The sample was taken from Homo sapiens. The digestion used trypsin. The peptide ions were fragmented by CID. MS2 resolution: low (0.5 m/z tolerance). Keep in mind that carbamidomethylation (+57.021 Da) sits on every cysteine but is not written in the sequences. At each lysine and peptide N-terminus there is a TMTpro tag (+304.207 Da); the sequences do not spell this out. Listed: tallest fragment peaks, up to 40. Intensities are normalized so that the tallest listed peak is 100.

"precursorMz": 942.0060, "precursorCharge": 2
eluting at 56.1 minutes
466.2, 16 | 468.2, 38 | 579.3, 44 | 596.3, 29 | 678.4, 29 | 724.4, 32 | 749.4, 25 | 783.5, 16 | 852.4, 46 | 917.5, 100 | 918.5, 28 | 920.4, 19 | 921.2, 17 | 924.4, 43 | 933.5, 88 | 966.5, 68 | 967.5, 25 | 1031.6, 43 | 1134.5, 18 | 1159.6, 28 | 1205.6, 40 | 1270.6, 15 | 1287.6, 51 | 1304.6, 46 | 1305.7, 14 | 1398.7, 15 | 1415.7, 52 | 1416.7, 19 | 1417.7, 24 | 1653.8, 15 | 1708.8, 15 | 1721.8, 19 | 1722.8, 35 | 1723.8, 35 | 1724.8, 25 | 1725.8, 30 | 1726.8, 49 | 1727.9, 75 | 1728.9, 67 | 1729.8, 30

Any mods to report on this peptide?
No modifications to list.

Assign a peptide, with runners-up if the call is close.
YQQQNPAAVLYQR 0.99

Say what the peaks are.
[(466.2, "y3"), (468.2, "b1"), (579.3, "y4"), (596.3, "b2"), (678.4, "y5"), (724.4, "b3"), (749.4, "y6"), (852.4, "b4"), (917.5, "y8"), (918.5, "y8 isotope"), (933.5, "prec-18^2+"), (966.5, "b5"), (967.5, "b5 isotope"), (1031.6, "y9"), (1134.5, "b7"), (1159.6, "y10"), (1205.6, "b8"), (1270.6, "y11-17"), (1287.6, "y11"), (1304.6, "b9"), (1305.7, "b9 isotope"), (1398.7, "y12-17"), (1415.7, "y12"), (1416.7, "y12 isotope"), (1417.7, "b10"), (1708.8, "b12")]

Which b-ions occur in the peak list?
b1, b2, b3, b4, b5, b7, b8, b9, b10 and b12.

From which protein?
Nuclear factor of activated T-cells, cytoplasmic 2 (NFATC2, Q13469), residues 742 to 754.

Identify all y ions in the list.
y3, y4, y5, y6, y8, y9, y10, y11 and y12.

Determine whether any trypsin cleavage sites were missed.
Count: 0.